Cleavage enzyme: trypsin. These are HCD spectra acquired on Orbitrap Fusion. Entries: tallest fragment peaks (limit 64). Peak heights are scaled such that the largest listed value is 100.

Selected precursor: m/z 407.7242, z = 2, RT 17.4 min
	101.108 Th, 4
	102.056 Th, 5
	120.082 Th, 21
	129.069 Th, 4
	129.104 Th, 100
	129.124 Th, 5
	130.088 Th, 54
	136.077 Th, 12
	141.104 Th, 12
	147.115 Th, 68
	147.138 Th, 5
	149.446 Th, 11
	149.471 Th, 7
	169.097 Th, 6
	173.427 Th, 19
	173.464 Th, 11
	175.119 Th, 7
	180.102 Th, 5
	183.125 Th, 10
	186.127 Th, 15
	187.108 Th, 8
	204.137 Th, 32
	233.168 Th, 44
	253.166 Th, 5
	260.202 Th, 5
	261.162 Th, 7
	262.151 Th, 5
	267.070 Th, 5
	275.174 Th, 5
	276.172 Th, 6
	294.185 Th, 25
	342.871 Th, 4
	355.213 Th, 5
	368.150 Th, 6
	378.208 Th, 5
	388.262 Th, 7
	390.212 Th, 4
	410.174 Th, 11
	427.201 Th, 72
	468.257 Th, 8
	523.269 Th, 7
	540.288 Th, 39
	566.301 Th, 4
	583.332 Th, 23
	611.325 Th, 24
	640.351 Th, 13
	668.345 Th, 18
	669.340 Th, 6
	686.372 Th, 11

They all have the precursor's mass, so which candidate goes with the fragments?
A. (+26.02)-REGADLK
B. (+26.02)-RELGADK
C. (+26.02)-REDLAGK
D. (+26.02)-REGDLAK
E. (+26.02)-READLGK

It is C, (+26.02)-REDLAGK. b and y ion matches: 4 for A, 3 for B, 9 for C, 3 for D and 5 for E.

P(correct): 0.85
What each peak is: immonium K at 101.11; immonium E at 102.06; int. AG at 129.07; y1-H2O at 129.10; y1-NH3 at 130.09; y1 at 147.12; b1 at 183.13; y2-H2O at 186.13; y2-NH3 at 187.11; y2 at 204.14; y3 at 275.17; y4 at 388.26; b3-NH3 at 410.17; b3 at 427.20; b4 at 540.29; a5 at 583.33; b5 at 611.33; a6 at 640.35; b6 at 668.35